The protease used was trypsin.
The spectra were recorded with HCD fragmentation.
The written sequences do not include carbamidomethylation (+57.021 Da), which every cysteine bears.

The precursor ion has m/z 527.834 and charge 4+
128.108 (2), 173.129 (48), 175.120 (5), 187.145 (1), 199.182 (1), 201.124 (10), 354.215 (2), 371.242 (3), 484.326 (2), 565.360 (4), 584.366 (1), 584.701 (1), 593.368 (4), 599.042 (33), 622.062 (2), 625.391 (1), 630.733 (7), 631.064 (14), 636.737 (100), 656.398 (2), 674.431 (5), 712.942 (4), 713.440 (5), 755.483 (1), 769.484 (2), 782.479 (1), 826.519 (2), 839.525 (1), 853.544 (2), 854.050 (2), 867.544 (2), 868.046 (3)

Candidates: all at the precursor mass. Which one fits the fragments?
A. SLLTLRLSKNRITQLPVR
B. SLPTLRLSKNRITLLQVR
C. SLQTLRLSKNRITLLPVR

Final answer: A, SLLTLRLSKNRITQLPVR.

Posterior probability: 99%
Peaks accounted for:
* 636.74 = y16+++
* 173.13 = a2
* 599.04 = y15+++
* 201.12 = b2
* 175.12 = y1
* 713.44 = y6
* 674.43 = y17+++
* 565.36 = y14+++
* 712.94 = y12++
* 371.24 = y3
* 826.52 = y7
* 656.40 = y11++
* 484.33 = y4
* 354.22 = y3-NH3
* 782.48 = y13-NH3++